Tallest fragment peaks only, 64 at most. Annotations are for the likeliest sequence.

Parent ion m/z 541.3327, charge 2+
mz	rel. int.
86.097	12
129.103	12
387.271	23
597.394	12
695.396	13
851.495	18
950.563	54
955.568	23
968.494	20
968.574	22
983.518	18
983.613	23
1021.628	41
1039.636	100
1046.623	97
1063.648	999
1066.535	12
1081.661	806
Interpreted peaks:
y3 387.271
b6 695.396
b7 851.495
b8 950.563
p 1081.661
L/I immonium 86.097
Ranking:
#1 APVRRDRVL [0.90]
Mods: none
Chemical formula: C46H84N18O12
Monoisotopic mass: 1080.6516 Da
Precursor mass error: -0.7 ppm
Intensity explained: 40%
Order not shown by the fragments: A1-D6

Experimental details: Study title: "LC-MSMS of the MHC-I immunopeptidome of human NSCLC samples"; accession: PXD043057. The biological material was derived from Homo sapiens. The sample: material: lung tumor tissue; clinical group: non-small cell lung carcinoma; extract: MHC class I immunoprecipitation (W6/32), eluted peptides. Was there a digestion step? No, the peptides were measured without protease treatment. Instrument used: orbitrap.